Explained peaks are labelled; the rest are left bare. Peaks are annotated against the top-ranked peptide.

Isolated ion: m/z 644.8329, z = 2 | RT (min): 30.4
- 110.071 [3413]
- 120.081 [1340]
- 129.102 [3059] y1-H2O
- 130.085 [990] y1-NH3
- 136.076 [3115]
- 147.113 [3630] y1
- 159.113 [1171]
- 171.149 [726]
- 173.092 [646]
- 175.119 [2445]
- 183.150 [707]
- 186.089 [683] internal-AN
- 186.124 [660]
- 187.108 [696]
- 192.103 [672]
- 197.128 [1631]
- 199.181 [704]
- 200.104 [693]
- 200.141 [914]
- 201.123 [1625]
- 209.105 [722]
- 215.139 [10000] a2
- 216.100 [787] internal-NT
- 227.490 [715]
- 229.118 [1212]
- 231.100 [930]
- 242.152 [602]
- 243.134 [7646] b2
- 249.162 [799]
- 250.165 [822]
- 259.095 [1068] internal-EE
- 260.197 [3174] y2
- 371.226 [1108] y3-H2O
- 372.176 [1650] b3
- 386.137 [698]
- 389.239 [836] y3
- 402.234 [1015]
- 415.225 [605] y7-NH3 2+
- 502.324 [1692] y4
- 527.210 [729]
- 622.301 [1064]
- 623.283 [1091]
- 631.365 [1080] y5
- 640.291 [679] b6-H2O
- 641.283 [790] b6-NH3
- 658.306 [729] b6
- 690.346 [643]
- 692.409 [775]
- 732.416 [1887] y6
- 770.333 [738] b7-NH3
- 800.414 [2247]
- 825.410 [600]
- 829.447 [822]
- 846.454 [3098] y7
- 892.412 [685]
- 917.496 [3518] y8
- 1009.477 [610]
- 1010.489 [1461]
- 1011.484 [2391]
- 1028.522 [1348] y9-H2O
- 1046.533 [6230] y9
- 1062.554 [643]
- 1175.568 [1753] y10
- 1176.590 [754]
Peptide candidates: {"LEEANTELELK": "99%"}
PTMs: none; Calculated monoisotopic mass: 1287.6558 Da; Precursor mass error: -3.5 ppm; Intensity explained: 58%; Cleavages seen: 10 of 10; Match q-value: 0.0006; Observed mass: 1287.651 Da; Stretches of unproven order: none

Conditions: Species sampled: Bos taurus. Experimental condition: strain: Holstein; material: rumen epithelium. The digestion used trypsin. The instrument in this experiment was Q Exactive HF; ions were fragmented by HCD.